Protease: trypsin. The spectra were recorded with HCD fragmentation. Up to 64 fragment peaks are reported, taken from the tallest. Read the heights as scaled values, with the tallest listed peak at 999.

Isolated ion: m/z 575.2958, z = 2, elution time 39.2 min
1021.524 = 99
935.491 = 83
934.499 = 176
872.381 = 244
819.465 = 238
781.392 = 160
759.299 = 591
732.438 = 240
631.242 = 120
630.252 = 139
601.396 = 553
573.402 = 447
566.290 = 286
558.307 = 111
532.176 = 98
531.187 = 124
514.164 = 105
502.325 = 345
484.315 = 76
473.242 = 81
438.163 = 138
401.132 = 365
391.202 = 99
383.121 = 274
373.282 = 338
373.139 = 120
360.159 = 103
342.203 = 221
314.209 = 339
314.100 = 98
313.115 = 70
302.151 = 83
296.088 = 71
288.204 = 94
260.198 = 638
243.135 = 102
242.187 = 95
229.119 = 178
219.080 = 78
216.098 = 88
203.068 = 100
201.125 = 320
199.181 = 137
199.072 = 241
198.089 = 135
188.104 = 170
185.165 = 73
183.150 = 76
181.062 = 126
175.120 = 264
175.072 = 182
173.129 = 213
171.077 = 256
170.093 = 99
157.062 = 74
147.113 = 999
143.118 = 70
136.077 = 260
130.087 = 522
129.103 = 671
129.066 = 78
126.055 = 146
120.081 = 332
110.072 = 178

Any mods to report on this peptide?
No.

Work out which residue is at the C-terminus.
Lysine (K).

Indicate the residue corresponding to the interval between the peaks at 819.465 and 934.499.
The distance between the peaks is 115.034, which fits the residue mass of aspartate (D), 115.027.

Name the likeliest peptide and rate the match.
#1 QSDSMVELIK (99%)

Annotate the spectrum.
147.113 = y1 | 129.103 = y1-H2O | 260.198 = y2 | 759.299 = b7-H2O | 601.396 = y5 | 130.087 = y1-NH3 | 401.132 = b4-NH3 | 502.325 = y4 | 373.282 = y3 | 201.125 = internal VE-CO | 566.290 = parent-H2O²⁺ | 872.381 = b8-H2O | 199.072 = b2-NH3 | 732.438 = y6 | 819.465 = y7 | 342.203 = internal VEL | 175.072 = internal SD-CO | 229.119 = internal VE | 934.499 = y8 | 188.104 = a2 | 630.252 = b6-H2O | 198.089 = b2-H2O | 531.187 = b5-H2O | 631.242 = b6-NH3 | 360.159 = internal MVE | 243.135 = internal EL | 203.068 = internal SD | 1021.524 = y9 | 314.100 = b3-NH3 | 532.176 = b5-NH3 | 242.187 = y2-H2O | 216.098 = b2 | 473.242 = internal MVEL | 219.080 = internal SM | 484.315 = y4-H2O | 313.115 = b3-H2O

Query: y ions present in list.
y1, y2, y3, y4, y5, y6, y7, y8 and y9.

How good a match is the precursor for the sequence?
Referenced to the computed m/z of 575.2946, the error is +2.0 ppm.

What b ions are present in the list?
b2.